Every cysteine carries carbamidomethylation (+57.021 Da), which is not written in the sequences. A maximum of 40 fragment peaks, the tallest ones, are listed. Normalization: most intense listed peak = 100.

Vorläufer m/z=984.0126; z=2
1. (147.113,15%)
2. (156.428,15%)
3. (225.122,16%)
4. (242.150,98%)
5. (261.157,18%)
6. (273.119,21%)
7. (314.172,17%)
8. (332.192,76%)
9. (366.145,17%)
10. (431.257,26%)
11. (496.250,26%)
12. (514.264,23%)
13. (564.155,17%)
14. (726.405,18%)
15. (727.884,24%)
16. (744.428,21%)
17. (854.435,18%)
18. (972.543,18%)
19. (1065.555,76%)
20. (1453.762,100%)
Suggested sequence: LQQGSPGNNVDIAELVANK (prob. 0.90)
Mods: none
Molecular formula: C83H139N25O30
Matched intensity: 77%
Cleavages seen: 8 of 18
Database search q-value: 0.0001
Annotation: {"y1": 147.113, "b2-NH3": 225.122, "b2": 242.150, "y2": 261.157, "internal QGS": 273.119, "internal IAE": 314.172, "y3": 332.192, "y4": 431.257, "b5-H2O": 496.250, "b5": 514.264, "y7-H2O": 726.405, "y7": 744.428, "y17-H2O(2+)": 854.435, "y9": 972.543, "y14": 1453.762}

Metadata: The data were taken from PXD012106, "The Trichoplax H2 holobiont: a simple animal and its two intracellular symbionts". The sample derives from Trichoplax sp. H2. Recorded for this sample: material: whole animals. Proteolysis was carried out with trypsin. Fragment spectra were generated by HCD and measured on Q Exactive.